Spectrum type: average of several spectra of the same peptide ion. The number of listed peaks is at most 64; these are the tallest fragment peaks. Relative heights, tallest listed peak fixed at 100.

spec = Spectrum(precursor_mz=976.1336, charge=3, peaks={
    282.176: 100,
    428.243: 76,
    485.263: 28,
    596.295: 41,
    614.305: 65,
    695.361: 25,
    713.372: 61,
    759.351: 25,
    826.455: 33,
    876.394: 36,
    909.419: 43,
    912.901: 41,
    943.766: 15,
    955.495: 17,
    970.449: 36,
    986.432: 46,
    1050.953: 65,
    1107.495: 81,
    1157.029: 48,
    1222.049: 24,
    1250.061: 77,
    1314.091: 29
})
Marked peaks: 759.351 (y12²⁺); 912.901 (y14²⁺ +C(+57.02)F); 986.432 (y15²⁺ +F); 1050.953 (y16²⁺ +E); 1107.495 (y17²⁺ +I); 1157.029 (y18²⁺ +V); 1250.061 (y20²⁺ +GE); 1314.091 (y21²⁺ +Q); 876.394 (y21³⁺); 909.419 (y22³⁺ +V); 428.243 (b4); 485.263 (b5 +G); 614.305 (b6 +E); 713.372 (b7 +V); 826.455 (b8 +I); 955.495 (b9 +E); 282.176 (b3-H2O); 596.295 (b6-H2O); 695.361 (b7-H2O); 970.449 (parent-NH3³⁺)
Peptide call: VTVQGEVIEFC(+57.02)FGEEHLC(+57.02)FQTLQR - 90%
Modified residues: carbamidomethylation on C11 and carbamidomethylation on C18
Chemical formula: C129H196N34O40S2
Monoisotopic mass: 2925.3789 Da
Share of listed intensity explained: 96%
Protein match: Phosphoenolpyruvate carboxylase 1 (PEP1, P04711)
Position in protein: 670-693

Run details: The specimen is from Zea mays. Ions fragmented via CID.